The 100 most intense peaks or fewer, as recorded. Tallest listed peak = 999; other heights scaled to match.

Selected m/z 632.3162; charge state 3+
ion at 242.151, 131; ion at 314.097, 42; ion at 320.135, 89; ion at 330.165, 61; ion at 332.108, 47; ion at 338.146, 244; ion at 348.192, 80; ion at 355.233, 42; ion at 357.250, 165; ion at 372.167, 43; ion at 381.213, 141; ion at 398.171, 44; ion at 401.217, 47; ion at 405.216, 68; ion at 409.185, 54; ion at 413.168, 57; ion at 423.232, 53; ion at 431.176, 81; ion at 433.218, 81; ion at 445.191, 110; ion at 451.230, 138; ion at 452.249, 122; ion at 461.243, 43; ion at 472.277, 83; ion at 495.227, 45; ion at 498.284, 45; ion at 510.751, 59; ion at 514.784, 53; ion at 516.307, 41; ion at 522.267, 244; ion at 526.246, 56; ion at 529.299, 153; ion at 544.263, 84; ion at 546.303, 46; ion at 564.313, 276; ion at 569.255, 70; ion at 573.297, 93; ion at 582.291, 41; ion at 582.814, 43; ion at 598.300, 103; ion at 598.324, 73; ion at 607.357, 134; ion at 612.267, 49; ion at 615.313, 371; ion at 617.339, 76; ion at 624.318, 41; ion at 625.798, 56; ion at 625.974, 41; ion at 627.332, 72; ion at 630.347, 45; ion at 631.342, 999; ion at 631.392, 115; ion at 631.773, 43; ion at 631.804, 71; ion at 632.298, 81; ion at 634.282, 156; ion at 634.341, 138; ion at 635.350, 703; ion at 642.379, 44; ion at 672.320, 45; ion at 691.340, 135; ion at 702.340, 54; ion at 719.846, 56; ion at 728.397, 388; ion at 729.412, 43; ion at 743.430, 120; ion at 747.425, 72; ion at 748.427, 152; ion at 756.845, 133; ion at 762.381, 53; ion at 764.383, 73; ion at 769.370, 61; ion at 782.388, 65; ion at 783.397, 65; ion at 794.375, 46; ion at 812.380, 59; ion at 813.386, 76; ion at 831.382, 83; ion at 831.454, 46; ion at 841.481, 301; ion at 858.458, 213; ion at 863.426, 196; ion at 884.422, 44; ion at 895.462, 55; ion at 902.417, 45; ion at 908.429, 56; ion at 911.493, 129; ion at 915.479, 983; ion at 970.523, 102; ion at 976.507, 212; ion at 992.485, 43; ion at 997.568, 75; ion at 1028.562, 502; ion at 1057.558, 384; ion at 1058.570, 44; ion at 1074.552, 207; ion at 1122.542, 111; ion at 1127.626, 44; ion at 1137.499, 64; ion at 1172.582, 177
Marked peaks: 615.313 = y6-18; 756.845 = y15^2; 813.386 = y16^2; 569.255 = y12^2; 1137.499 = y12; 625.798 = y13^2; 908.429 = y9; 702.340 = y7-18
Possible sequences:
- VAVIFDIGGDTSSEGGDKK (confidence 0.90)
Formula: C81H131N21O31 | Calculated mass: 1893.9320 Da | Explained intensity: 7% | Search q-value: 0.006 | Observed mass: 1893.927 Da

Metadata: Species: Arabidopsis thaliana. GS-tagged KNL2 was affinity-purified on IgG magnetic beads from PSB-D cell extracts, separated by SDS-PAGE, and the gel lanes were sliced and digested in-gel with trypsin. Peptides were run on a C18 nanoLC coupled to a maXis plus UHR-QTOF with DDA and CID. The sample: extract: IgG bead affinity purification, in-gel tryptic digest. The proteins underwent trypsin digestion. Instrument: maXis.